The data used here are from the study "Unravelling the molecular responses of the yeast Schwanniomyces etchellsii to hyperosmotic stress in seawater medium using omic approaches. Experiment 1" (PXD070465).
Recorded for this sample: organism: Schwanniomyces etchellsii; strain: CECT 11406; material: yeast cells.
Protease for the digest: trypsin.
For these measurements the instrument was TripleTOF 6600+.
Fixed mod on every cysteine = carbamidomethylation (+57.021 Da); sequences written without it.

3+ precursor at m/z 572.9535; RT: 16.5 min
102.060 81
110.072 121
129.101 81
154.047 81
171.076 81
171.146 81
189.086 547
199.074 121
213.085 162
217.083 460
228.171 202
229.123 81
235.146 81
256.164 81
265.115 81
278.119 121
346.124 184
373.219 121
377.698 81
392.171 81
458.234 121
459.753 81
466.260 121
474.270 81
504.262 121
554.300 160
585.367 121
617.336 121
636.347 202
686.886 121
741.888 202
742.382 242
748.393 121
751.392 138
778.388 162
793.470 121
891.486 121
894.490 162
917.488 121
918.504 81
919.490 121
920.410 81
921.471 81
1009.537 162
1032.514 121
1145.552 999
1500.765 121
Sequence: SEETYVNTAHPDLLK
Posterior probability: 0.90
Modifications: none; Formula: C75H117N19O27; Share of listed intensity explained: 36%; Measured neutral mass: 1715.839 Da; Order taken from the database: S1-E2, T4-Y5, V6-N7, A9-H10, P11-K15
Interpreted peaks:
102.060 81 ?
110.072 121 immonium H
129.101 81 y1-H2O
154.047 81 ?
171.076 81 ?
171.146 81 ?
189.086 547 a2
199.074 121 b2-H2O
213.085 162 ?
217.083 460 b2
228.171 202 ?
229.123 81 ?
235.146 81 ?
256.164 81 ?
265.115 81 ?
278.119 121 ?
346.124 184 b3
373.219 121 ?
377.698 81 ?
392.171 81 ?
458.234 121 ?
459.753 81 ?
466.260 121 ?
474.270 81 ?
504.262 121 ?
554.300 160 y10++
585.367 121 y5
617.336 121 ?
636.347 202 ?
686.886 121 ?
741.888 202 y13-H2O++
742.382 242 y13-NH3++
748.393 121 ?
751.392 138 ?
778.388 162 ?
793.470 121 y7
891.486 121 ?
894.490 162 y8
917.488 121 ?
918.504 81 ?
919.490 121 ?
920.410 81 ?
921.471 81 ?
1009.537 162 ?
1032.514 121 ?
1145.552 999 ?
1500.765 121 y13